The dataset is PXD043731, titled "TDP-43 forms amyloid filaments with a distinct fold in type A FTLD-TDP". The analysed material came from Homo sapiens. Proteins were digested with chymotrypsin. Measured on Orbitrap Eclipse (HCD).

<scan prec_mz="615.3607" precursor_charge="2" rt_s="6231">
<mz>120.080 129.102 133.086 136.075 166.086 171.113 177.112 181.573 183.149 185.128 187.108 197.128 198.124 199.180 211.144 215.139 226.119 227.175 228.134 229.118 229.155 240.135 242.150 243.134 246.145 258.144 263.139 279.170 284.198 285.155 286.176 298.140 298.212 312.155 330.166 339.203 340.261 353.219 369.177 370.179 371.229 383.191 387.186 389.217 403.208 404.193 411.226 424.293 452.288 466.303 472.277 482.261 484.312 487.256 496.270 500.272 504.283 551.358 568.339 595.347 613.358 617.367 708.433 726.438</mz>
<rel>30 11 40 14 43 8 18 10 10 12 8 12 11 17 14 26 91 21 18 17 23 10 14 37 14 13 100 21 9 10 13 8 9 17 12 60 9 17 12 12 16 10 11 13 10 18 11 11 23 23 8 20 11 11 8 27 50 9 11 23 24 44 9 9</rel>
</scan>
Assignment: LESVAILPQLF - secure
Calculated mass: 1228.7067 Da | Precursor error: +0.1 ppm | Share of listed intensity explained: 46% | Backbone bonds with an ion: 7 of 10 | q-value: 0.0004 | Precursor neutral mass: 1228.707 Da
Assigned peaks: 120.08 is F immonium; 166.09 is y1; 215.14 is a2; 240.14 is int. SVA-18; 243.13 is b2; 258.14 is int. SVA; 279.17 is y2; 284.20 is int. VAI; 298.21 is int. AIL; 312.16 is b3-18; 330.17 is b3; 339.20 is int. LPQ; 371.23 is int. SVAI; 387.19 is int. ESVA; 389.22 is y3-18; 411.23 is b4-18; 452.29 is int. ILPQ; 472.28 is a5; 482.26 is b5-18; 487.26 is y4-17; 500.27 is b5; 504.28 is y4; 595.35 is b6-18; 613.36 is b6; 617.37 is y5; 708.43 is b7-18; 726.44 is b7